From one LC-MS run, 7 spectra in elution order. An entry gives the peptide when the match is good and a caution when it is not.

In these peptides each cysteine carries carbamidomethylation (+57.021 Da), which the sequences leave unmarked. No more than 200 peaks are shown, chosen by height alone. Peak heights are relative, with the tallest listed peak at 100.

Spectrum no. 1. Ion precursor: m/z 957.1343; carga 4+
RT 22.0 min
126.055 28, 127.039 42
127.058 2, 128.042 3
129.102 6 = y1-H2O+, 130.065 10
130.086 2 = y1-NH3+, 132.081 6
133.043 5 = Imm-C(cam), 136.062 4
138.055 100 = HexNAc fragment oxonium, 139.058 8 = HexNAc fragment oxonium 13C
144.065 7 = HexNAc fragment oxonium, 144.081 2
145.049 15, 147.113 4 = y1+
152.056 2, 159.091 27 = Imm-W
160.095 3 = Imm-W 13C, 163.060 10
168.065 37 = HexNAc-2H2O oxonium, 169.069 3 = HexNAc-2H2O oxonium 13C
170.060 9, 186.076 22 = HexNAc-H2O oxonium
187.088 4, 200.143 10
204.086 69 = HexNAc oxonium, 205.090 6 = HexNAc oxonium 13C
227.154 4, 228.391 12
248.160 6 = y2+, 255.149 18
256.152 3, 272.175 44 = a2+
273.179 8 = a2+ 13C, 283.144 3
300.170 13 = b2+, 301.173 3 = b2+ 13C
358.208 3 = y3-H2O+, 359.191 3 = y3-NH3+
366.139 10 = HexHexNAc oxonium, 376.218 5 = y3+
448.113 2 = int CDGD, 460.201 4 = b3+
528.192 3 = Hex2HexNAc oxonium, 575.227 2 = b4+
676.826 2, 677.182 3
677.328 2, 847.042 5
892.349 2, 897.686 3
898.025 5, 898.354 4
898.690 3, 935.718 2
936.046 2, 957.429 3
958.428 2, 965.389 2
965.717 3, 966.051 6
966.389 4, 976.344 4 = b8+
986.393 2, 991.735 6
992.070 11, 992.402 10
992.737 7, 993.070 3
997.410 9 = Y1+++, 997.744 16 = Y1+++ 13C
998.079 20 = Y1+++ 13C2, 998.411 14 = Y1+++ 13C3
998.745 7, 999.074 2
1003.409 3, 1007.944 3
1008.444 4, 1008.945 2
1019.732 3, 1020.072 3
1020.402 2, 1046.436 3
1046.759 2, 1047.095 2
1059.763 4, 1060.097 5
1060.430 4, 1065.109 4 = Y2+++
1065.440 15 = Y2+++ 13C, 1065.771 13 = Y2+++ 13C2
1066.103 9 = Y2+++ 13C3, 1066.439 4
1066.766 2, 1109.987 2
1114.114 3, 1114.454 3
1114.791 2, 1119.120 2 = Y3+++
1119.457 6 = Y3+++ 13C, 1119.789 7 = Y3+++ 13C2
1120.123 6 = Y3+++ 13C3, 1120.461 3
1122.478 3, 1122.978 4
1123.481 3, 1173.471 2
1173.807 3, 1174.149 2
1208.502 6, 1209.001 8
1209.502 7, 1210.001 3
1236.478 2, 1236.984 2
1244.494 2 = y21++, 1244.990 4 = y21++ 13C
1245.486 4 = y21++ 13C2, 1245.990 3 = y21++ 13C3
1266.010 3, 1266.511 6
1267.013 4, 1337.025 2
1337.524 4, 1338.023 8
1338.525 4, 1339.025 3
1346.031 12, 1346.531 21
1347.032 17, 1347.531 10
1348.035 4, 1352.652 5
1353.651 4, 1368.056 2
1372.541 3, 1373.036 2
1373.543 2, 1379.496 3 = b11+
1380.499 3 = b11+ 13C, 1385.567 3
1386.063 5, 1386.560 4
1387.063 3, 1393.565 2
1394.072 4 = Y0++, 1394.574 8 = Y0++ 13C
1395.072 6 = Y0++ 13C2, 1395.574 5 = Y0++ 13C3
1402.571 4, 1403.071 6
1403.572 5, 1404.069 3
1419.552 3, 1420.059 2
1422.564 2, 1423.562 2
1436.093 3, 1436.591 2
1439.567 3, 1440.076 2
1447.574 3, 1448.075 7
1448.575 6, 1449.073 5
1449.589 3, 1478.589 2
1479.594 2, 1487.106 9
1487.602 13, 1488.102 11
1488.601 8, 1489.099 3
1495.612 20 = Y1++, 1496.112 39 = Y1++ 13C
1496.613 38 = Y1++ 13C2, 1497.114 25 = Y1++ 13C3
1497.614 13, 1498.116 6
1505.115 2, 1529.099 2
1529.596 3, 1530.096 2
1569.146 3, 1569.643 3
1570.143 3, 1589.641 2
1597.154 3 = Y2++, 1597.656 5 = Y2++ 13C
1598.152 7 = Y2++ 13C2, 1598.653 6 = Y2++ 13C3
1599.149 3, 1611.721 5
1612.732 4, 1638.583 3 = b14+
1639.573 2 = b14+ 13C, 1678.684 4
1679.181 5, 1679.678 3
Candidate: WLCDGDNDCKDGSDERNCTIQTK with an N-glycan of about 1038 Da, composition not settled, 90%

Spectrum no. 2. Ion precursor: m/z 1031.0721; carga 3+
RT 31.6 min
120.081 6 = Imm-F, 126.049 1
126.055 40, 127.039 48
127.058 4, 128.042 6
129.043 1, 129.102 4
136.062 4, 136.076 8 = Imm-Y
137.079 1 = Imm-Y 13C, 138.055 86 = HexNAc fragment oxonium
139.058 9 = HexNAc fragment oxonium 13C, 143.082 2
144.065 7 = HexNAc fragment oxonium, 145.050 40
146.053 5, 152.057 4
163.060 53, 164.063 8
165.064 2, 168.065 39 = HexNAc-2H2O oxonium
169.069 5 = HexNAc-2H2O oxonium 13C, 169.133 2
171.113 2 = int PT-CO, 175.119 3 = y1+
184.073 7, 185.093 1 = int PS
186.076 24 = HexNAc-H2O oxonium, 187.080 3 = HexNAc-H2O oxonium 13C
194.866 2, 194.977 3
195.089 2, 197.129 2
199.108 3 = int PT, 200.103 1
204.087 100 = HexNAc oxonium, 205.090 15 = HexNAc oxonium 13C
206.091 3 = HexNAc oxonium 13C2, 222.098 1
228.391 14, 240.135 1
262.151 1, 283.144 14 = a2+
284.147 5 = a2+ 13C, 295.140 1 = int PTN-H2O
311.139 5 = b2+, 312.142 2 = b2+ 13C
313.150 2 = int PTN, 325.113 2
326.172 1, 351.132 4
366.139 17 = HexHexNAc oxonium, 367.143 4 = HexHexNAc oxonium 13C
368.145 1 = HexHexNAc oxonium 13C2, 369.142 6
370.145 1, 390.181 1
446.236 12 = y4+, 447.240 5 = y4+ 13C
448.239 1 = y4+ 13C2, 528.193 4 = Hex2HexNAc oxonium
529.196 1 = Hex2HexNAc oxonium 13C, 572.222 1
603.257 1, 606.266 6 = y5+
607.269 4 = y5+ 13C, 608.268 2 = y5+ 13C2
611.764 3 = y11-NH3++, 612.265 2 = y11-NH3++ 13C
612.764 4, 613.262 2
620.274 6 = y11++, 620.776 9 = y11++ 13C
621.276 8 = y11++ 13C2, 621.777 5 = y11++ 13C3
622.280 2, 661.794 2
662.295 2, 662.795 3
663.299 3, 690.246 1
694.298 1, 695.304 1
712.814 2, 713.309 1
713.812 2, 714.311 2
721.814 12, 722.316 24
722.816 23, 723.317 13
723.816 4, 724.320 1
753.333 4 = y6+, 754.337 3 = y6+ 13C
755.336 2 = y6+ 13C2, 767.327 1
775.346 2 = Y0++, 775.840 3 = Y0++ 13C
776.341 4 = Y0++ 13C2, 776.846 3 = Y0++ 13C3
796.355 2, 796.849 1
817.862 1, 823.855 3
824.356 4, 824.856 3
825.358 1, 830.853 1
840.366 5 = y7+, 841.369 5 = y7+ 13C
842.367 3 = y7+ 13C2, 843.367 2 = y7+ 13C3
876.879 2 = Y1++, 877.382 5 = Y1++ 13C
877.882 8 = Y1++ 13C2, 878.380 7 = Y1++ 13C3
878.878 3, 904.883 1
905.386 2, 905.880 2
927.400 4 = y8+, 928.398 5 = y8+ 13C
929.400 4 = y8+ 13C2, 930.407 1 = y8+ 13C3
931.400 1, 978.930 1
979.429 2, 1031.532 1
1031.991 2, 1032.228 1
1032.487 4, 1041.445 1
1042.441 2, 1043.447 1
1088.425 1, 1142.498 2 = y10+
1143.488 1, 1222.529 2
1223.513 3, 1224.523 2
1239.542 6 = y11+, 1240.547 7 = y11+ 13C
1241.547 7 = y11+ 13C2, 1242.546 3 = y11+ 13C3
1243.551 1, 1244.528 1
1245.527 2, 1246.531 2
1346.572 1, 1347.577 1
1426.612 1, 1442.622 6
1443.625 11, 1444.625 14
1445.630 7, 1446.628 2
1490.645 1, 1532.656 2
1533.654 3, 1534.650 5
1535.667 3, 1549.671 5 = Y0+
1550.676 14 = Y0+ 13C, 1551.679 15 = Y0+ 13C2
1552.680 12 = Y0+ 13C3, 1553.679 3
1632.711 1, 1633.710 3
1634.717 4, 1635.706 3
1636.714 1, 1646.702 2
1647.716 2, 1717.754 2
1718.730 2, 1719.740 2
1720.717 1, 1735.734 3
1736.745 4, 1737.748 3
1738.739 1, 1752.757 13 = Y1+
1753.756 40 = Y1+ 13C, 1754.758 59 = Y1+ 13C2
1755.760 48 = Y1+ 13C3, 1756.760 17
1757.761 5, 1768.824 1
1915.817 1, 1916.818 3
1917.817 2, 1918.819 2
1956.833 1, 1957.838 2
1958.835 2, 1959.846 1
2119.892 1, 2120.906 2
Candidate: YFPTN[Glycan:HexNAc2Hex7]SSFCPSSR at M+1, 90%
Theoretical neutral mass: 3089.1952 Da

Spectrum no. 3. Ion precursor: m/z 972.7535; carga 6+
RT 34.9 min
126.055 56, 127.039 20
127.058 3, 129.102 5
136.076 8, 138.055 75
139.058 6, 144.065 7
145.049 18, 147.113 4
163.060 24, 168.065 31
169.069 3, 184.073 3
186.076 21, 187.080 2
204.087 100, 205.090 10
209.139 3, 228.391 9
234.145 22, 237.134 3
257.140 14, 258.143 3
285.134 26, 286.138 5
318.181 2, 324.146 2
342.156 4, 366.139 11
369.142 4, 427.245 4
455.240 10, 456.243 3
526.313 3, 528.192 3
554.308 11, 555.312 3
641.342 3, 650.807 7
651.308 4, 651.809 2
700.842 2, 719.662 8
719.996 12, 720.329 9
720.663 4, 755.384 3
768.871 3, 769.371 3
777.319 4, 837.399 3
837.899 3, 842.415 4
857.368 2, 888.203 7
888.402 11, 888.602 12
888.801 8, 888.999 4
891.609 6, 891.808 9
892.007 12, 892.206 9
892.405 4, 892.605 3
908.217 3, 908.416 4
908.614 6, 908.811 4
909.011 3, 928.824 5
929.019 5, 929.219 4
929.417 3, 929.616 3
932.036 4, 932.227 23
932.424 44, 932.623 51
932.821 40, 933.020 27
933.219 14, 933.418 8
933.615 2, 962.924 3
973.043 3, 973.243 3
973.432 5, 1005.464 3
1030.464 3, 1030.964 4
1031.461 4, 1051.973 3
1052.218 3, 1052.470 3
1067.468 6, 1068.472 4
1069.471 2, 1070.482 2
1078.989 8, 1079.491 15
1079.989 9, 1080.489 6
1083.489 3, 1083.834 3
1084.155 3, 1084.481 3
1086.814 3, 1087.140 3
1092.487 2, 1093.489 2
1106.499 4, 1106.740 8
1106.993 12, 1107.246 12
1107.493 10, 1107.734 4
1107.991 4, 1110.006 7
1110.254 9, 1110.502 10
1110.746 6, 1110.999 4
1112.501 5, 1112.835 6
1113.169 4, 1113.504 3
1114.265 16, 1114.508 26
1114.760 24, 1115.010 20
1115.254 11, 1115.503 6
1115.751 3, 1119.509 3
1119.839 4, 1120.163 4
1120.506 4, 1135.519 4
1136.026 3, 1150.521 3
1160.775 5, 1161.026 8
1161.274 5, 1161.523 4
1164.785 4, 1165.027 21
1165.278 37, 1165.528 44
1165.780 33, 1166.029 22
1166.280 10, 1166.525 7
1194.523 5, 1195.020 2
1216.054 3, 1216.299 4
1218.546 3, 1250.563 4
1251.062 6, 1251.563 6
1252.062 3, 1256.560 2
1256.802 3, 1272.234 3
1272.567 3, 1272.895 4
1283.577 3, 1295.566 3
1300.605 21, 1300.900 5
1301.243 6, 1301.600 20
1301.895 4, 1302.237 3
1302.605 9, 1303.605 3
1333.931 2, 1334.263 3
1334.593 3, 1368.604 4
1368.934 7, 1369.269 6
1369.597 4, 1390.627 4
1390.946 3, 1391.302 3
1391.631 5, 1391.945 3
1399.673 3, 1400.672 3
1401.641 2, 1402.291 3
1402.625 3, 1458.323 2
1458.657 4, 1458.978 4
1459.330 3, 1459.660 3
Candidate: unidentified

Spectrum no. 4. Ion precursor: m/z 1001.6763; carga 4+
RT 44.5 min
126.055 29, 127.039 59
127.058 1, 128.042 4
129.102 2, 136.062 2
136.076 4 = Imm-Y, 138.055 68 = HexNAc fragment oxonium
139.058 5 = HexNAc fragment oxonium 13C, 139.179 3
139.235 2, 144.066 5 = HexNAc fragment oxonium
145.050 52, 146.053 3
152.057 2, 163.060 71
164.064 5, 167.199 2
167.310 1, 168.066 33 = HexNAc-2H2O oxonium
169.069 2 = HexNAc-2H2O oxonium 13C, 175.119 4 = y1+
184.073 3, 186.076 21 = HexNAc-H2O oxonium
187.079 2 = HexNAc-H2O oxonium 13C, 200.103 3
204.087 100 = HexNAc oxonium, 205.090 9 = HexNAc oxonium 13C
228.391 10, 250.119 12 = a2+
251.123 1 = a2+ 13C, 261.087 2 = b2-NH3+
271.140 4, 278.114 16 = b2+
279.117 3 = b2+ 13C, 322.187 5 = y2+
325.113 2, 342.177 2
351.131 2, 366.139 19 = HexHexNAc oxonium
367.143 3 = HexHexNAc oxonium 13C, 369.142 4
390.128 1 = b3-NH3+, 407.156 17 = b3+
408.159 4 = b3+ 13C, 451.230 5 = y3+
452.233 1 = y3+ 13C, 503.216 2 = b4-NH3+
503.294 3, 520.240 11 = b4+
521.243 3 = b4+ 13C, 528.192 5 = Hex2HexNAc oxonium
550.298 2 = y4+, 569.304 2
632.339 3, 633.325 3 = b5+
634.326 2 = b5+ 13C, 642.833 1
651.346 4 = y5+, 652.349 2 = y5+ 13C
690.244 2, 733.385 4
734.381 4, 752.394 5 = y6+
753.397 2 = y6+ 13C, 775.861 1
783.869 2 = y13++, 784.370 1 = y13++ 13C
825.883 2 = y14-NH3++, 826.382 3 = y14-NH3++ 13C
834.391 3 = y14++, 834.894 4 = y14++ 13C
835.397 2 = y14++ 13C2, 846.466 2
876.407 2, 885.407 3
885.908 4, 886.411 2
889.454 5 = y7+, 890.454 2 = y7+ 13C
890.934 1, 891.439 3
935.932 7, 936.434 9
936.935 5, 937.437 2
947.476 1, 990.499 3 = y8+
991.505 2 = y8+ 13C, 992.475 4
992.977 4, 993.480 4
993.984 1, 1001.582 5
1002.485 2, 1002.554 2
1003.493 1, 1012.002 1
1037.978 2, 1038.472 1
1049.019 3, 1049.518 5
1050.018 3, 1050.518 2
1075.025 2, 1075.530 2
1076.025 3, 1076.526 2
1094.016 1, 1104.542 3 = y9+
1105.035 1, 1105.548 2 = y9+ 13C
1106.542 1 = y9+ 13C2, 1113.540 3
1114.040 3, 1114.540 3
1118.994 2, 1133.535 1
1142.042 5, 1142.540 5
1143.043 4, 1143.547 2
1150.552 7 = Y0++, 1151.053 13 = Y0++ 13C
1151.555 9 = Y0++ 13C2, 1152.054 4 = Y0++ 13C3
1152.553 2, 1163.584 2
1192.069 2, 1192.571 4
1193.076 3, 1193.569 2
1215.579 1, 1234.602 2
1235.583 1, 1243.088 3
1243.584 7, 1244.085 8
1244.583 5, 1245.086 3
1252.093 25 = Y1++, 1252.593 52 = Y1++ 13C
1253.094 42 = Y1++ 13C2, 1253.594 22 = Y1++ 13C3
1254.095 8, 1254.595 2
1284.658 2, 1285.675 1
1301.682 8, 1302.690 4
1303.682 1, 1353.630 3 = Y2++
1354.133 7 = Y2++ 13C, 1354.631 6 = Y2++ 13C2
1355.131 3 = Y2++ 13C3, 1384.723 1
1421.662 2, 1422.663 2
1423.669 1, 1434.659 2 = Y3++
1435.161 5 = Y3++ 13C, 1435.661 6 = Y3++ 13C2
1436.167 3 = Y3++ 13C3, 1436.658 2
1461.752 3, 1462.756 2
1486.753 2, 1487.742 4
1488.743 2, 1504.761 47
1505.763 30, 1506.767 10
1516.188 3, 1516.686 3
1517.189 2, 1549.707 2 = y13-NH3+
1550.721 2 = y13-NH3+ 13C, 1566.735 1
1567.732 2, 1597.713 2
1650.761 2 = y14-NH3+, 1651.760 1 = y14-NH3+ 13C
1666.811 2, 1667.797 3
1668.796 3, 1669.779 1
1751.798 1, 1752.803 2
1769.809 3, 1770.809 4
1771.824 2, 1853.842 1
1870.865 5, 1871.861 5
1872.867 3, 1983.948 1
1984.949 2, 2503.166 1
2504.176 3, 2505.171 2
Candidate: NYELITGYQN[Glycan:HexNAc2Hex8]NTHTTVEFR at M+1, 90%
Theoretical neutral mass: 4001.6683 Da

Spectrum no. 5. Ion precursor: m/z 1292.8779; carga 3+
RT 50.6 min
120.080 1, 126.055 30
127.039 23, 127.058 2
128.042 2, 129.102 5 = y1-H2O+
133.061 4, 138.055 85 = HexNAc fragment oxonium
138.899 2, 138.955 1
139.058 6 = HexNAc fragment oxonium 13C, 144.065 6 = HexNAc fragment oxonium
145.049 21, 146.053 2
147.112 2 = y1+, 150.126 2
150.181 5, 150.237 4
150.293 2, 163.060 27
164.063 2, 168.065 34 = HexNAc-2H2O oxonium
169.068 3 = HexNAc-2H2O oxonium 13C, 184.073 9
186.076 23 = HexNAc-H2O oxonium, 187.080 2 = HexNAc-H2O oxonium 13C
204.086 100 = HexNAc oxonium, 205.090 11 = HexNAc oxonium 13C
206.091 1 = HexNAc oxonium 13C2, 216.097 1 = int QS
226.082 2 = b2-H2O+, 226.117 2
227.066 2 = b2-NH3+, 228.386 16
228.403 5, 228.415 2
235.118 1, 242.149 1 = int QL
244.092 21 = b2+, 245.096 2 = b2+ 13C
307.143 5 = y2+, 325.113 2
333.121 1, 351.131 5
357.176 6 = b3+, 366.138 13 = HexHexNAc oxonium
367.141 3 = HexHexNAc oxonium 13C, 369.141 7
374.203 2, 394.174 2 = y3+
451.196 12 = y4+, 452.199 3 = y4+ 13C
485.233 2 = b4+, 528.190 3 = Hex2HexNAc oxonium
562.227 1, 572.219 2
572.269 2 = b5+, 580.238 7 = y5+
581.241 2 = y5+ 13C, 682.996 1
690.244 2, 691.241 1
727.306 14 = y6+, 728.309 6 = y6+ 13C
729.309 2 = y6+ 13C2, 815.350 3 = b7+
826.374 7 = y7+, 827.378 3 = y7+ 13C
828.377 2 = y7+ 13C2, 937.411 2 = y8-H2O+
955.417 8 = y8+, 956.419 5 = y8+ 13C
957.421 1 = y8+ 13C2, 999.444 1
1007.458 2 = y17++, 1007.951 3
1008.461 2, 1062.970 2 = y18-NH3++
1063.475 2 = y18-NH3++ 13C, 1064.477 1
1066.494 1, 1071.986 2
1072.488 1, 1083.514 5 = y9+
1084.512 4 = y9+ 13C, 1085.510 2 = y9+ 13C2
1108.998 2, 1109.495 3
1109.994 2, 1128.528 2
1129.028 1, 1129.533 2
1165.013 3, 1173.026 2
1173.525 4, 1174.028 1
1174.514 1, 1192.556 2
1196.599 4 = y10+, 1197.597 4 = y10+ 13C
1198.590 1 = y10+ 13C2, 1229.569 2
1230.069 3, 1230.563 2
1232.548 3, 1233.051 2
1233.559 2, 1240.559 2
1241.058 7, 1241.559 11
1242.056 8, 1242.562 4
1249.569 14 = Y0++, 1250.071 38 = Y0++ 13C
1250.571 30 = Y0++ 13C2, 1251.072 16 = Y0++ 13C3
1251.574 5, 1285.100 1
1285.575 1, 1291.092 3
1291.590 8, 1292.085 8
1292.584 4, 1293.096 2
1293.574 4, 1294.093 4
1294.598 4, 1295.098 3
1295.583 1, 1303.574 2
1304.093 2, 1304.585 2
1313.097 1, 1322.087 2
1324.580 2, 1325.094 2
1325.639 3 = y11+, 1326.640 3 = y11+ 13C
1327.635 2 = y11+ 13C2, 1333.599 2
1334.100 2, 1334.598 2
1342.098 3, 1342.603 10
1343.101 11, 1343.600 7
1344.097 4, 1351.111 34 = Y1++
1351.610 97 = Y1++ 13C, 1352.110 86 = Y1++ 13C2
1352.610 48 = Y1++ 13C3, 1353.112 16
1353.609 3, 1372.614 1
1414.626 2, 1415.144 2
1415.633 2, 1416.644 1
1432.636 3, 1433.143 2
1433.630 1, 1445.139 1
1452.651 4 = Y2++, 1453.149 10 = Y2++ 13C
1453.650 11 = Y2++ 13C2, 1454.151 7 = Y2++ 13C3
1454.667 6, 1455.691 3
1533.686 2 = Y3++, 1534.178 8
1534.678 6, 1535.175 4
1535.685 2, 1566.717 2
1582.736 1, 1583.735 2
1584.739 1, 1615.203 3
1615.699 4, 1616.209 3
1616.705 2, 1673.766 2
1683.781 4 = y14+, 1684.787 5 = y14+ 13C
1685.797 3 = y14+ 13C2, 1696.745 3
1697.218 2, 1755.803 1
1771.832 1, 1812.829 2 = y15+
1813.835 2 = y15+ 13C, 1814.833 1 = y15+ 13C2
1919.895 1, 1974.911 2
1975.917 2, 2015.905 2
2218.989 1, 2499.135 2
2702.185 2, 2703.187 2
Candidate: DQLQSN[Glycan:HexNAc2Hex6]ETQEELKEVFEGSCK, 90%
Theoretical neutral mass: 3875.6036 Da

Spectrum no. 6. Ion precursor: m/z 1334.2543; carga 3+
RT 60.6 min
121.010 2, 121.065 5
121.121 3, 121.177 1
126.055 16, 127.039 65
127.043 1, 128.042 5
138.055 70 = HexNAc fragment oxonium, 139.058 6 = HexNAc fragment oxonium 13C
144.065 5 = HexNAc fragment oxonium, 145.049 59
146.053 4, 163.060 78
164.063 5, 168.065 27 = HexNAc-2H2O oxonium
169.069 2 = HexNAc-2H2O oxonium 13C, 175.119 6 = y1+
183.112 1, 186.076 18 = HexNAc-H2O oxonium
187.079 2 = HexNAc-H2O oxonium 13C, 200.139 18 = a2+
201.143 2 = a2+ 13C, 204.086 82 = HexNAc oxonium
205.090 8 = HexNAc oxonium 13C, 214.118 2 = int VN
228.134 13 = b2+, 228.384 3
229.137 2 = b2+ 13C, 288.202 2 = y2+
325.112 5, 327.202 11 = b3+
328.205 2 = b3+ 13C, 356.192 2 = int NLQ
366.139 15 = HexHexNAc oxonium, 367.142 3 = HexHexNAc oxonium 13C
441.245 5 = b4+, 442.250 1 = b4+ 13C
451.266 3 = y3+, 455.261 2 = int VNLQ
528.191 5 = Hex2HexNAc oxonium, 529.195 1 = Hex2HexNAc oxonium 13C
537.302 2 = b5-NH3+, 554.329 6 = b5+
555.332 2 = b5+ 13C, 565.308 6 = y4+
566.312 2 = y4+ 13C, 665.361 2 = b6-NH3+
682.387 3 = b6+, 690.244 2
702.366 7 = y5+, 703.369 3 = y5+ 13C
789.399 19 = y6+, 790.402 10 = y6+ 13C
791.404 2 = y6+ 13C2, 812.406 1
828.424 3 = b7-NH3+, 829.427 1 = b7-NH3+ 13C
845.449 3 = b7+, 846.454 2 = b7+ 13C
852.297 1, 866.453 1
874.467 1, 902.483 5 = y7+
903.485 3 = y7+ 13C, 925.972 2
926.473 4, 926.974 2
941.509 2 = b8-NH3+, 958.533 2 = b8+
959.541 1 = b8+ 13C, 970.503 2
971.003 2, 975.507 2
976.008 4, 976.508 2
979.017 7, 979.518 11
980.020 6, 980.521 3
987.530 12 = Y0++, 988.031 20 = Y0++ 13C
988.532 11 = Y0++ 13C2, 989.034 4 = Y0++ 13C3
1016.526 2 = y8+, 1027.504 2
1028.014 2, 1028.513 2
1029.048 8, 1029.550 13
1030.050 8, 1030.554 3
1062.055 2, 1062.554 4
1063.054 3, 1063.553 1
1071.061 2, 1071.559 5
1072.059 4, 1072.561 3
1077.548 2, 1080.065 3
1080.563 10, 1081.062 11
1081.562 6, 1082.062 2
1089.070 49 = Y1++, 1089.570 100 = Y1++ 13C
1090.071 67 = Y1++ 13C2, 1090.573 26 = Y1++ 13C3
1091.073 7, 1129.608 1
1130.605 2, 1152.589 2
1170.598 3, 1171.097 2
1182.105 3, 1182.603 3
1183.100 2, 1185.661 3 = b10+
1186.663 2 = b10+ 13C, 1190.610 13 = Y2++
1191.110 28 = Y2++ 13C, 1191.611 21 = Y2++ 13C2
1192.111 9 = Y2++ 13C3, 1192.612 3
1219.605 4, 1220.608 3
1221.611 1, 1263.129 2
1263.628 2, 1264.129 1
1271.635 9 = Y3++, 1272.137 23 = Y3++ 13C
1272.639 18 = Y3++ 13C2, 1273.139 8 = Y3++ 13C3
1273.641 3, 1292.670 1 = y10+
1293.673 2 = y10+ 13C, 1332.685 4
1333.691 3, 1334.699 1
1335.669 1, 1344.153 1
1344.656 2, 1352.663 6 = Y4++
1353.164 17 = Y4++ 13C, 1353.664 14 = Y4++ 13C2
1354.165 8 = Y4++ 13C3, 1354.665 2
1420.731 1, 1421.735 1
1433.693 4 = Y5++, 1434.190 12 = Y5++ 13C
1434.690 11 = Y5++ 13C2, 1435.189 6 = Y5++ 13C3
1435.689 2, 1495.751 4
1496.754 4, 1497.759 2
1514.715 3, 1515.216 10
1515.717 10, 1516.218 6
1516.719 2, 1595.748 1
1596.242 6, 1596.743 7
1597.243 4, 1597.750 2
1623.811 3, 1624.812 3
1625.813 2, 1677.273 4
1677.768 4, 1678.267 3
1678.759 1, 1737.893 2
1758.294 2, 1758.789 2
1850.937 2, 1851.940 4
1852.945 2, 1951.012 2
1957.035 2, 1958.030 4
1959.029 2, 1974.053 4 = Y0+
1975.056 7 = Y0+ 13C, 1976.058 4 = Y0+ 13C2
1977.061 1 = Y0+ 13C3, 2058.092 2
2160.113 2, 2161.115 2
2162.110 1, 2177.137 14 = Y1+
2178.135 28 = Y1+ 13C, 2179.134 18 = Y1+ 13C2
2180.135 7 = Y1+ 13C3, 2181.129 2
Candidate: NLVNLQYLN[Glycan:HexNAc2Hex10]ISHNYIR, 90%
Theoretical neutral mass: 3999.7353 Da

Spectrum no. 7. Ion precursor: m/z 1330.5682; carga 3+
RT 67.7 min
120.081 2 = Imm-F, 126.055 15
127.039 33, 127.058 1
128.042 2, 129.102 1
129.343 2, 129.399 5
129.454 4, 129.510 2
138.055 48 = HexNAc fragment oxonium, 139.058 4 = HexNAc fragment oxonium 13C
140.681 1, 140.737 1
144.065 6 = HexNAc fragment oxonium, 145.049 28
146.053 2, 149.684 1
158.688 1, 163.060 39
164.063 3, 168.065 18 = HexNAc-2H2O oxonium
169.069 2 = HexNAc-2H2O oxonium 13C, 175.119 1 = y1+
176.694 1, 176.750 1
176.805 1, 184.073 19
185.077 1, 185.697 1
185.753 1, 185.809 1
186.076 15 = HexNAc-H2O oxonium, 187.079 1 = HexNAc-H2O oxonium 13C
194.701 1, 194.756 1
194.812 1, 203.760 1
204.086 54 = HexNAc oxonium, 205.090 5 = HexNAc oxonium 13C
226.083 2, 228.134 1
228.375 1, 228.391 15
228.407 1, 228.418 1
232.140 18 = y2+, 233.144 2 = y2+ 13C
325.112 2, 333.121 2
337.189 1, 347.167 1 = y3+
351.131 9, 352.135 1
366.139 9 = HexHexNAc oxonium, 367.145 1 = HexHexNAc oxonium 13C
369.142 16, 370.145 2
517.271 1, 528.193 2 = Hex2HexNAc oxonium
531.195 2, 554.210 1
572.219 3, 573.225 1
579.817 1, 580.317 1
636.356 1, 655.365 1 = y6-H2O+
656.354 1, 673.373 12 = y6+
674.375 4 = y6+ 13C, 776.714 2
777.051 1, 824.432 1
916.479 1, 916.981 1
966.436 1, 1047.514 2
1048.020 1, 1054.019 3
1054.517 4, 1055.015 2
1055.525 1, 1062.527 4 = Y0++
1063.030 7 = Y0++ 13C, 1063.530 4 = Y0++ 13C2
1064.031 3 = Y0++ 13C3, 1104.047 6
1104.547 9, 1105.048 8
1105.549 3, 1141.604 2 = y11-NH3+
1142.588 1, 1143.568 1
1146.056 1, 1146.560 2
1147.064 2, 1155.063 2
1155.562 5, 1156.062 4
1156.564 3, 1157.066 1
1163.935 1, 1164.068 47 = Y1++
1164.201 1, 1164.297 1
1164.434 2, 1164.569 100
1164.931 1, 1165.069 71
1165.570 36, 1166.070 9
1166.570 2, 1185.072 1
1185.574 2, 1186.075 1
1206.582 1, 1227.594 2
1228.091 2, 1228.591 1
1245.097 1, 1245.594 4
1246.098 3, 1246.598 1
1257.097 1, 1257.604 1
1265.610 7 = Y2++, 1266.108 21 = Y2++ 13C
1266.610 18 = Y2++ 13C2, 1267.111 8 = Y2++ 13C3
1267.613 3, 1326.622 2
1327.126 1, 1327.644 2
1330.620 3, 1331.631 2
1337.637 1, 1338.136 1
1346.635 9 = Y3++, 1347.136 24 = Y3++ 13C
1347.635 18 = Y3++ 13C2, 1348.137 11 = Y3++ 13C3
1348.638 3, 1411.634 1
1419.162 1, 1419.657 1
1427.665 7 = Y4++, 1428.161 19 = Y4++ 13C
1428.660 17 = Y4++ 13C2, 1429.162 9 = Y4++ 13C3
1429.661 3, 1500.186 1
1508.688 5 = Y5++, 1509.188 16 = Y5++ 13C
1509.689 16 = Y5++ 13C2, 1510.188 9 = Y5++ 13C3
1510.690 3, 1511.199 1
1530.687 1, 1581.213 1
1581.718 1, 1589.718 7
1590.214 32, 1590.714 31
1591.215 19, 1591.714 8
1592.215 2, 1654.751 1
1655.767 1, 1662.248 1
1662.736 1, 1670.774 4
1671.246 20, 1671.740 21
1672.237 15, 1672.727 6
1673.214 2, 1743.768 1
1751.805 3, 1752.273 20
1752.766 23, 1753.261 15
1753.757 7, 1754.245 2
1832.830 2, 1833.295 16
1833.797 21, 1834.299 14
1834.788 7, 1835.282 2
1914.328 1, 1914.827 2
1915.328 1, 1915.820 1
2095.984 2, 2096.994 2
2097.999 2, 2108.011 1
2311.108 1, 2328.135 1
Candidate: FSTCSVGN[Glycan:HexNAc2Hex9]ISAVLDAVRDGR at M+1, 90%
Theoretical neutral mass: 3987.6771 Da

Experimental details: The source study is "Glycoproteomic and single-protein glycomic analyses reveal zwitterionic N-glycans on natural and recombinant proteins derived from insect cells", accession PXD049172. Species in the dataset: Spodoptera frugiperda and Trichoplusia ni. Conditions of this sample: strain: Sf9; material: whole cell lysate; medium: IPL-41 medium without additives; time: 4 days; extract: tryptic glycopeptides, IP-HILIC enriched; fraction: IP-HILIC fraction 35. Peptides were generated by digestion with trypsin. Instrument for these spectra: Orbitrap Exploris 480.